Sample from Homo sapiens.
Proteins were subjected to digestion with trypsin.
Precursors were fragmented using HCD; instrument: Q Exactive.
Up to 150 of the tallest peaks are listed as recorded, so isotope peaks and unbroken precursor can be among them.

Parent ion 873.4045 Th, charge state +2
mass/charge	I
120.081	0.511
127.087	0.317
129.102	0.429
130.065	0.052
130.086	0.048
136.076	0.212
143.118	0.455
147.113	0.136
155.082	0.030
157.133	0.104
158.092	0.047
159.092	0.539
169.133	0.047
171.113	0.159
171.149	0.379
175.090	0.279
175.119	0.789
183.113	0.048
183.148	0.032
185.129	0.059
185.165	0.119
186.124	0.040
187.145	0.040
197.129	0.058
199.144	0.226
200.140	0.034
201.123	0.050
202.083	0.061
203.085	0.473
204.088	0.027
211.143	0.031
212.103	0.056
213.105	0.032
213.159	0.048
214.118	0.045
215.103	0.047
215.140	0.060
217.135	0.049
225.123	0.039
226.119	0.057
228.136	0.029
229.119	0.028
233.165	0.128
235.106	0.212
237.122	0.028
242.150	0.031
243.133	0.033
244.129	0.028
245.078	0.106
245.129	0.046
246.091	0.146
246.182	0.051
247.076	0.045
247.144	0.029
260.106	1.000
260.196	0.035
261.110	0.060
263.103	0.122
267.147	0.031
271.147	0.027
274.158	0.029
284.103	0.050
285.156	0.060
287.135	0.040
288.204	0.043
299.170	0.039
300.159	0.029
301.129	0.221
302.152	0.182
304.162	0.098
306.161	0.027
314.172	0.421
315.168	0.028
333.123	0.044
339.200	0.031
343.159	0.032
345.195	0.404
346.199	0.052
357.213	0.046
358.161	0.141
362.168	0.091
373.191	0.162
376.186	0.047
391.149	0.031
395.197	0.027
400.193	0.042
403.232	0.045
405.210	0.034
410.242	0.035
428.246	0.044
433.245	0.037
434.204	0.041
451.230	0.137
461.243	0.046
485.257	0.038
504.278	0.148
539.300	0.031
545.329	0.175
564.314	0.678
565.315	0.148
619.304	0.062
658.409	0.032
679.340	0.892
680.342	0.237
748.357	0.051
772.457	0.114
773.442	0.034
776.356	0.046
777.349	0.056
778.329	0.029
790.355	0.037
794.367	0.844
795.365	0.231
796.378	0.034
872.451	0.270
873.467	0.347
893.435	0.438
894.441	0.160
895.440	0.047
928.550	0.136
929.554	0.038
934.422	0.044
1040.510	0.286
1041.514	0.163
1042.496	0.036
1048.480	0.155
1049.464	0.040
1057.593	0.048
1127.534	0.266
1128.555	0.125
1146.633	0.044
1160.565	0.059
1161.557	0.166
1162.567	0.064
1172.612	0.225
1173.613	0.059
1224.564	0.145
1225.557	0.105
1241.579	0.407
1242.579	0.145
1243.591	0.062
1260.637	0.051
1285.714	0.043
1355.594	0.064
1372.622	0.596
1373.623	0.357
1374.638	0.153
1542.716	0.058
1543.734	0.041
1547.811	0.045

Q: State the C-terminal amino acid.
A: Arginine (R)

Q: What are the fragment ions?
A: imm F = 120.081 | y1-NH3 = 158.092 | y1 = 175.119 | a2 = 235.106 | b2 = 263.103 | y2-NH3 = 287.135 | y2 = 304.162 | internal DIE = 358.161 | b3 = 376.186 | y3-NH3 = 434.204 | y3 = 451.230 | y4 = 564.314 | y4+i = 565.315 | y5 = 679.340 | y5+i = 680.342 | b13-H2O^2 = 777.349 | b9-H2O = 1049.464 | y10 = 1241.579 | y10+i = 1242.579 | y10+2i = 1243.591

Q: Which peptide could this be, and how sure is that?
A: FDIEMSMRGDIFER
Posterior probability: 98%
Runners-up: none

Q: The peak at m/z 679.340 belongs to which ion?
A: You are looking at y5 at m/z 679.340, which corresponds to the last 5 residues (DIFER), charge 1+.